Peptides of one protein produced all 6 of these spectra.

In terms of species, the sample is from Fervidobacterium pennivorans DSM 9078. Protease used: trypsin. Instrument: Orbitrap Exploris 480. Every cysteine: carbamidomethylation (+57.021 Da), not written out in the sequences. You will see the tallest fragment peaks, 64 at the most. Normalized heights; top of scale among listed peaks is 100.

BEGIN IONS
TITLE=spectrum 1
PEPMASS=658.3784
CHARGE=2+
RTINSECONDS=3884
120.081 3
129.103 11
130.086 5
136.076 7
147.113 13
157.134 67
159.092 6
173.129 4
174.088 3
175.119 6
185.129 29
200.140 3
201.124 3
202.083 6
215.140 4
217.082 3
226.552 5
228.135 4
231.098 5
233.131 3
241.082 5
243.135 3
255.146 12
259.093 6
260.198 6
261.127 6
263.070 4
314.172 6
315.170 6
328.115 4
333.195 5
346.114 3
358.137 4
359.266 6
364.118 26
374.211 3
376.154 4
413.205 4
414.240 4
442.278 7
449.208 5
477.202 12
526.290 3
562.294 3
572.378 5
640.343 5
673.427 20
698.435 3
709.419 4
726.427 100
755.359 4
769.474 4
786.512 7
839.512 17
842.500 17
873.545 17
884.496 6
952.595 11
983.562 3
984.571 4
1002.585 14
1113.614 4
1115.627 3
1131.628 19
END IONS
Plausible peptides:
* AIEESITNVVIK: 0.99
Ion assignments:
ion	m/z
y1	147.11
y2	260.20
y3	359.27
y5	572.38
y6	673.43
y7	786.51
y8	873.55
y9	1002.59
y10	1131.63
b2	185.13
b3	314.17
y1-H2O	129.10
y1-NH3	130.09
y9-H2O	984.57
y10-H2O	1113.61
a2	157.13
int TNV	315.17

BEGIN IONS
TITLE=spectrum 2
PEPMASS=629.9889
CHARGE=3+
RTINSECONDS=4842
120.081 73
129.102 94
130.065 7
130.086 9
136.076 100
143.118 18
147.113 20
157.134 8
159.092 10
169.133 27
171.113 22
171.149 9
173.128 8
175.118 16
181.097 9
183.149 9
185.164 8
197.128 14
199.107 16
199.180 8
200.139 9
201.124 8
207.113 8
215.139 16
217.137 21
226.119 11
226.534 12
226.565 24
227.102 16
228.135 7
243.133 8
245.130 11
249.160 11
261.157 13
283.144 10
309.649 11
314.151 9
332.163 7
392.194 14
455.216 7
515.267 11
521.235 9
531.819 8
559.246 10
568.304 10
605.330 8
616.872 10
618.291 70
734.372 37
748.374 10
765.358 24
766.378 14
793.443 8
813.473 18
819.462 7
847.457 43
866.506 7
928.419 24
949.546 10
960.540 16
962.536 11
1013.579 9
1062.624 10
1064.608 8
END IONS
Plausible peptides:
* KVYDVEIIYFPEMNK: 0.99
Ion assignments:
ion	m/z
y1	147.11
y2	261.16
y3	392.19
y4	521.24
y5	618.29
y5++	309.65
y6	765.36
y7	928.42
b5	605.33
b6	734.37
b7	847.46
b8	960.54
y1-H2O	129.10
y1-NH3	130.09
a7	819.46
int PE-CO	199.11
int EI-CO	215.14
int PE	227.10
int EI	243.13
int FP	245.13
immonium F	120.08
immonium Y	136.08

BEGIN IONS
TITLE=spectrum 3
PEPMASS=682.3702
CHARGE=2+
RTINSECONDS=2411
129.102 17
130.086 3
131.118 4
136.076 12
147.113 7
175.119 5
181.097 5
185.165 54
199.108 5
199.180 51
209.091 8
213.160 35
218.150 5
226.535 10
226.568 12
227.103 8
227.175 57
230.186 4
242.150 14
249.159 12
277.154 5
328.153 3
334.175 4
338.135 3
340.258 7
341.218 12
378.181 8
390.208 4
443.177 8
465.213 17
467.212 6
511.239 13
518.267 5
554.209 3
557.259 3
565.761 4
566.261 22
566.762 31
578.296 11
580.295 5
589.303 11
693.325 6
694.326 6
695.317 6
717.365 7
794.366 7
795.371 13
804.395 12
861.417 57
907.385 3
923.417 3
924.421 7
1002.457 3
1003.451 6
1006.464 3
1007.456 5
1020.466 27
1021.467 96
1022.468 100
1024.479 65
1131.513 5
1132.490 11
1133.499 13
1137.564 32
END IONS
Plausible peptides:
* LIIYGSQAQNTR: 0.99
Ion assignments:
ion	m/z
y1	175.12
y3	390.21
y4	518.27
y5	589.30
y6	717.37
y7	804.40
y8	861.42
y9	1024.48
y10	1137.56
b2	227.18
b3	340.26
y9-H2O	1006.46
y9-NH3	1007.46
a2	199.18
int IYG	334.18
immonium Y	136.08
Apparently also in the isolation window: VLQPETDLSCAK (2+), giving y1 147.11, b2 213.16, y2 218.15, b3 341.22, y3 378.18, y4 465.21, y5 578.30, y6 693.33, y7 794.37, y8 923.42, y9 1020.47

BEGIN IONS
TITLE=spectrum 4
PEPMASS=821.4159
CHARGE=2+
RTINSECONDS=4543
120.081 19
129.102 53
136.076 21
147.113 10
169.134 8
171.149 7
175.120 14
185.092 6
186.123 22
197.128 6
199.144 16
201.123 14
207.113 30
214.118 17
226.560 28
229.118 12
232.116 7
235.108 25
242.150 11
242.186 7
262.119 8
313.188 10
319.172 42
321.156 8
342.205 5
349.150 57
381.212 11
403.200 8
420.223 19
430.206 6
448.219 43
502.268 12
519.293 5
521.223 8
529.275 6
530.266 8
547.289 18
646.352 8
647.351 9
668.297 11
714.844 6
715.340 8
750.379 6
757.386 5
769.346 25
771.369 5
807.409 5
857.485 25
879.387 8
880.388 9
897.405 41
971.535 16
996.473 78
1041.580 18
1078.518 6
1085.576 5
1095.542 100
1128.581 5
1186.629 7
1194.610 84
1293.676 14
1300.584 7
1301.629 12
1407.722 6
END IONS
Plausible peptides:
* SFNVVVVQTFSDGSR: 0.99
Ion assignments:
ion	m/z
y1	175.12
y3	319.17
y6	668.30
y7	769.35
y8	897.41
y9	996.47
y10	1095.54
y11	1194.61
y12	1293.68
y13	1407.72
b2	235.11
b3	349.15
b4	448.22
b5	547.29
b6	646.35
y8-H2O	879.39
y10-NH3	1078.52
b4-H2O	430.21
b5-H2O	529.28
b5-NH3	530.27
a2	207.11
a3	321.16
a4	420.22
a5	519.29
int VV-CO	171.15
int NV-CO	186.12
int VV	199.14
int NV	214.12
int FN	262.12
int NVV	313.19
immonium F	120.08

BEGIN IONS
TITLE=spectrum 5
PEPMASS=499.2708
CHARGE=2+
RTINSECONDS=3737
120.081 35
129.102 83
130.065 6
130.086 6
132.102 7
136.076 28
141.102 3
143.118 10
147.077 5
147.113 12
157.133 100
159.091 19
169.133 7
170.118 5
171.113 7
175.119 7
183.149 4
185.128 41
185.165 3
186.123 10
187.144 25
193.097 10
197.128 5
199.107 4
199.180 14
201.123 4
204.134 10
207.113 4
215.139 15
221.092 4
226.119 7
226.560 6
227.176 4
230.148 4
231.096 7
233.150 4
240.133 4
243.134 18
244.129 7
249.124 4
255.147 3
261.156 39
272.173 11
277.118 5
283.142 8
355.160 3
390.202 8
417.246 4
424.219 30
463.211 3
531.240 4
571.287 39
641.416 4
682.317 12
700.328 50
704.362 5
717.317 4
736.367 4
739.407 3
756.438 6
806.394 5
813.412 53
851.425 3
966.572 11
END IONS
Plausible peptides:
* ALIEFYGGK: 0.99
Ion assignments:
ion	m/z
y1	147.11
y2	204.13
y3	261.16
y4	424.22
y5	571.29
y6	700.33
y7	813.41
b2	185.13
b8	851.43
y1-H2O	129.10
y1-NH3	130.09
y2-H2O	186.12
y3-NH3	244.13
y6-H2O	682.32
a2	157.13
int YG-CO	193.10
int LI-CO	199.18
int IE-CO	215.14
int YG	221.09
int LI	227.18
int IE	243.13
int EF-CO	249.12
int EF	277.12
int IEF	390.20
immonium F	120.08
immonium Y	136.08

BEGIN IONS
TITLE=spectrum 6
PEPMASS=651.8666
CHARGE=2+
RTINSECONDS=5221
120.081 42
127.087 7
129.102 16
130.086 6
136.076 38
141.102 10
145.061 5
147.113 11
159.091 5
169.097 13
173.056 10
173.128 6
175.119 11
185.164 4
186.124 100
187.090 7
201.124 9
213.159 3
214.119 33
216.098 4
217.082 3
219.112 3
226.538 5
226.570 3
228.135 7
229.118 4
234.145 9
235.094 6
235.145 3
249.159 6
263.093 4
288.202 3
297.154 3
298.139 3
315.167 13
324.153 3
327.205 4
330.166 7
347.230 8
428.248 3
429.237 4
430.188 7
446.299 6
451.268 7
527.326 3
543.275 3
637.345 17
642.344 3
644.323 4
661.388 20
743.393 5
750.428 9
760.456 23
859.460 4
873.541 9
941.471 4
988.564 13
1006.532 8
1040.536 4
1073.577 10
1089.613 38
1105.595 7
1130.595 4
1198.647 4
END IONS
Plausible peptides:
* NVTDIVSQVLSK: 0.99
Ion assignments:
ion	m/z
y1	147.11
y2	234.15
y3	347.23
y4	446.30
y6	661.39
y7	760.46
y8	873.54
y9	988.56
y10	1089.61
b2	214.12
b3	315.17
b5	543.28
b6	642.34
y1-H2O	129.10
y1-NH3	130.09
b3-H2O	297.15
b3-NH3	298.14
a2	186.12
int VT-CO	173.13
int IV-CO	185.16
int VT	201.12
int IV	213.16
int SQ	216.10
int TD	217.08
int QV	228.14
int DI	229.12
int TDI	330.17
int IVSQ	428.25
int VTDI	429.24

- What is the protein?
  Type II secretory pathway, component PulD (Ferpe_1676, H9UDZ1).

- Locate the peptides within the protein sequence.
  SFNVVVVQTFSDGSR (467-481), AIEESITNVVIK (496-507), LIIYGSQAQNTR (591-602), KVYDVEIIYFPEMNK (631-645), NVTDIVSQVLSK (954-965), ALIEFYGGK (1121-1129).

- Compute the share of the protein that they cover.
  Of 1395 residues, they cover 75 (5%).